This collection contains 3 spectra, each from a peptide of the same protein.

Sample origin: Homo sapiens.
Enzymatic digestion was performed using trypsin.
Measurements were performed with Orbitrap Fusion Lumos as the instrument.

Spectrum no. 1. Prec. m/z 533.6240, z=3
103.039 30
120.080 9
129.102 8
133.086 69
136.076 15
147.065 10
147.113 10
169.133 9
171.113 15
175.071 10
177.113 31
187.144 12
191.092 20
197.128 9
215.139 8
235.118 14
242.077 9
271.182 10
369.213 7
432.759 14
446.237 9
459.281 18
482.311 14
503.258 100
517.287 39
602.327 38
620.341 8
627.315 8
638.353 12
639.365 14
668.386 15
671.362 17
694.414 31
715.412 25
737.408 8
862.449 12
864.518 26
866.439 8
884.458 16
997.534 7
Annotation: y4 at 446.237, y5 at 503.258, y6 at 602.327, y7 at 715.412, y8 at 862.449, y13 2+ at 671.362, b2 at 171.113, b7 at 638.353, b9 at 884.458, b10 at 997.534, y13-CH4SO 2+ at 639.365, b7-H2O at 620.341, b9-H2O at 866.439, int. PPSVVM[Oxidation] at 627.315
Proposed peptides:
  IGSPPSVVM[Oxidation]LVGSSPR: 0.99

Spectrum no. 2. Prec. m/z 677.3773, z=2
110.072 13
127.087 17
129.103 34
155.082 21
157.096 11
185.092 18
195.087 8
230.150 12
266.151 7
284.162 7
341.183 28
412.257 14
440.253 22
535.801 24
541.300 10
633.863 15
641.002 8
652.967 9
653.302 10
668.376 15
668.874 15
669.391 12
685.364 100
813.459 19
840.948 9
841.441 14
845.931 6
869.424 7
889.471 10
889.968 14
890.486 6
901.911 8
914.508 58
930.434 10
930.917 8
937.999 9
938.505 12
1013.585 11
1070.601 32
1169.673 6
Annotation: y6 at 685.364, y7 at 813.459, y8 at 914.508, y9 at 1013.585, y10 at 1070.601, y10 2+ at 535.801, y11 at 1169.673, y12 2+ at 633.863, b2 at 185.092, b3 at 284.162, b4 at 341.183, b5 at 440.253, b6 at 541.300, b7 at 669.391, b3-H2O at 266.151, a2 at 157.096, a5 at 412.257, precursor-H2O 2+ at 668.376, precursor-NH3 2+ at 668.874, int. TK at 230.150
Proposed peptides:
  SPVGVTKPSPQTR: 0.99

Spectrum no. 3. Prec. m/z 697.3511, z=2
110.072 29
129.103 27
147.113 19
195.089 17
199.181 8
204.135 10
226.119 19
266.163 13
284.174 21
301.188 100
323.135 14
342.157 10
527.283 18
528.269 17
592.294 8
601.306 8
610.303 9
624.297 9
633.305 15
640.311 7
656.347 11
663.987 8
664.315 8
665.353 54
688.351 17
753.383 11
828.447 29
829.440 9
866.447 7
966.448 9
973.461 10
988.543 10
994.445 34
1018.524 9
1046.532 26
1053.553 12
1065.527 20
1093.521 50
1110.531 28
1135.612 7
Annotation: y1 at 147.113, y2 at 204.135, y3 at 301.188, y8 at 828.447, y10 at 1053.553, y10 2+ at 527.283, b9 at 994.445, b10 at 1093.521, b12 2+ at 624.297, y1-H2O at 129.103, b3-H2O at 323.135, a9 at 966.448, a10 at 1065.527, precursor-H2O 2+ at 688.351, int. HG at 195.089, int. QP at 226.119, int. PHGHV at 528.269, imm(H) at 110.072
Proposed peptides:
  [Gln->pyro-Glu]-QTQPQPHGHVPGK: 0.99

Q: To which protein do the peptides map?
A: IQ domain-containing protein N (IQCN, Q9H0B3).

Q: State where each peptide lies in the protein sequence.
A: SPVGVTKPSPQTR (484-496), QTQPQPHGHVPGK (803-815), IGSPPSVVMLVGSSPR (1052-1067).

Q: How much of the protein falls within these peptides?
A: covered=42; length=1180 residues; coverage=4%